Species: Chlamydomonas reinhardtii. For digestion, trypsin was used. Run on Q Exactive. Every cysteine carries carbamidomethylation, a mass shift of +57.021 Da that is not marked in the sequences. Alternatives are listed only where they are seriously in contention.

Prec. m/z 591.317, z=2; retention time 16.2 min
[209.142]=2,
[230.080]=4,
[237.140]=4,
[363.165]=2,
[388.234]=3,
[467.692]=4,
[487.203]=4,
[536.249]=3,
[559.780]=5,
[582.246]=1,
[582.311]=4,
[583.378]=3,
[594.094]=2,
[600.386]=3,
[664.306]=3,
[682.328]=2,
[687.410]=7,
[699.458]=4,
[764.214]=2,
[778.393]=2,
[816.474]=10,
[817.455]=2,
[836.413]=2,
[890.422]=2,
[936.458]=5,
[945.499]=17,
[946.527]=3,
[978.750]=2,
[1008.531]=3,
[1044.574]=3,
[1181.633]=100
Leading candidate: HVEESVLVNR
How sure: 99%
PTMs: none; Theoretical neutral mass: 1180.6200 Da; Intensity explained: 66%; Bond coverage: 5 of 9; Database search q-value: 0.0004; From protein: Uncharacterized protein (CHLRE_12g484900v5, A0A2K3D1R4); Position in protein: 181-190; Species: Chlamydomonas reinhardtii; Neutral mass: 1180.619 Da
Matched peaks:
209.142 a2
388.234 y3
582.246 b5
582.311 p-H2O++
600.386 y5
687.410 y6
945.499 y8
1044.574 y9
1181.633 p